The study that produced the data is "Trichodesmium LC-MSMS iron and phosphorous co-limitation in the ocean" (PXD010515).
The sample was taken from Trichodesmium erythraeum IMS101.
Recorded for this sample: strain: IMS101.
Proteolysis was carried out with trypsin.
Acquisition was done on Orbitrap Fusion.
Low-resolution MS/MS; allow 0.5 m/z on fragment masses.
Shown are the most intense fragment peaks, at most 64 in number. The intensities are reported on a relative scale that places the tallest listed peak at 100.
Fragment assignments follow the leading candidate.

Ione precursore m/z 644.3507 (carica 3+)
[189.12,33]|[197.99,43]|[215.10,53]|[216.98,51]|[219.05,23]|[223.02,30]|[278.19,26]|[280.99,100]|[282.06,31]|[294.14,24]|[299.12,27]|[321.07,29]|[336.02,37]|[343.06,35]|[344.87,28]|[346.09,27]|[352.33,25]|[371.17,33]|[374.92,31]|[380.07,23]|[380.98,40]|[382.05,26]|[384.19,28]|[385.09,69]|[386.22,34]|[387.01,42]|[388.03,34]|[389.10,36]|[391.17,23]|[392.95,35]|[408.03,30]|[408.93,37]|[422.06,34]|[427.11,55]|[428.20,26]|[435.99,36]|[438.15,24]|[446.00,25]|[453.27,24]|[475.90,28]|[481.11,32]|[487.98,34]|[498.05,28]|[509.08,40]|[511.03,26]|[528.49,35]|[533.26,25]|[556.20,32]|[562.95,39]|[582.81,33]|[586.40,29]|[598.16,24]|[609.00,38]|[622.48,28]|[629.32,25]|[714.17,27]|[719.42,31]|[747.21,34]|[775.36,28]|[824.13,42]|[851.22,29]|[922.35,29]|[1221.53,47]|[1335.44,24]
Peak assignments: 189.12 = y2 | 385.09 = y4 | 498.05 = y5 | 387.01 = b4 | 851.22 = b8 | 922.35 = b9 | 582.81 = b11++ | 1221.53 = b12 | 509.08 = b10-H2O++
Plausible peptides:
1. AAFPM[+15.9949]AVM[+15.9949]AIEGLVLPVGI [0.90]
PTMs: oxidation on M5 and oxidation on M8
Calculated mass: 1930.0308 Da
Mass error: -0.3 ppm
Explained intensity: 16%
Backbone bonds with an ion: 8 of 18
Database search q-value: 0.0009
Source protein: Beta-lactamase-like (Tery_2865, Q110N6)
Protein positions: 286-304
Species: Trichodesmium erythraeum
Residues whose order the peaks leave open: A1-P4, M5-M8, I10-E11, L13-V14, P16-V17, G18-I19